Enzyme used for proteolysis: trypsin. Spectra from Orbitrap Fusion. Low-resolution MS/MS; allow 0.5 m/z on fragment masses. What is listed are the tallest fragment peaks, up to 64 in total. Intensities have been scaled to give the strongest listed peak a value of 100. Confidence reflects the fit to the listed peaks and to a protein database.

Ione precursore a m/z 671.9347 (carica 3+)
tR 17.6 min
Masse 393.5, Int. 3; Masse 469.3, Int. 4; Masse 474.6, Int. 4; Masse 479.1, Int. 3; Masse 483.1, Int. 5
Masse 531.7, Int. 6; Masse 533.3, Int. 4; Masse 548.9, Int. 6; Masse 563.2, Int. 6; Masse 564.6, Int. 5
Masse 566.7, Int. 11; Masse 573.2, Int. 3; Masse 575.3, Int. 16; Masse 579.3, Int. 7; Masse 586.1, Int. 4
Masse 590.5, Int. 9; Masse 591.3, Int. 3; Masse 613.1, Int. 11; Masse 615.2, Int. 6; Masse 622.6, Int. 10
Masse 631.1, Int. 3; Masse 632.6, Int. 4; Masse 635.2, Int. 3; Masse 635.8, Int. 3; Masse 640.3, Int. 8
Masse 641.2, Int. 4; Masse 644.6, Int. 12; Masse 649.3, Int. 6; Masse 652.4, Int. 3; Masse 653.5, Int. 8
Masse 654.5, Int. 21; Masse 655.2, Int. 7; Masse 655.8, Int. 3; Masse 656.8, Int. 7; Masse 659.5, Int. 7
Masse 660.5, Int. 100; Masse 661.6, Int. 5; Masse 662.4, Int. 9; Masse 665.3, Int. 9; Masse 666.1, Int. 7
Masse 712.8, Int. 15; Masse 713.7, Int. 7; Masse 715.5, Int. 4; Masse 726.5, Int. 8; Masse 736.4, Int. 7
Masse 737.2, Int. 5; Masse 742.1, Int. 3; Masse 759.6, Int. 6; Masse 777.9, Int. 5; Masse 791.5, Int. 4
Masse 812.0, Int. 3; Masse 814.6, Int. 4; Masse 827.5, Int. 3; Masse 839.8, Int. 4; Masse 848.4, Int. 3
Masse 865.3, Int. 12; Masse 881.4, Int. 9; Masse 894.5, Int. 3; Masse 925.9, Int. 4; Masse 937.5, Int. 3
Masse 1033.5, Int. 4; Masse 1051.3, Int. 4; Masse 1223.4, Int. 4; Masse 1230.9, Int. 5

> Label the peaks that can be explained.
533.3 [y5]; 590.5 [y6]; 791.5 [y8]; 848.4 [y9]; 575.3 [y12++]; 665.3 [b6]; 736.4 [b7]; 865.3 [b8]; 1051.3 [b10]; 1223.4 [b12]; 712.8 [b14++]; 881.4 [y18-H2O++]; 660.5 [b13-H2O++]; 566.7 [y12-H2O++ or y12-NH3++]

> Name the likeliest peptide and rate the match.
YADEGEAEADDGNSGSQGNK, probability 99%

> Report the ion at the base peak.
The annotation at m/z 660.5 is b13-H2O++, which stands for the first 13 residues (YADEGEAEADDGN), charge 2+ after loss of water.

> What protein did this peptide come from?
Uncharacterized protein (B2M23_10330, A0AAC9QUH6), residues 106 to 125.

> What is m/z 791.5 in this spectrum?
That's y8 at m/z 791.5, in other words the last 8 residues (NSGSQGNK), charge 1+.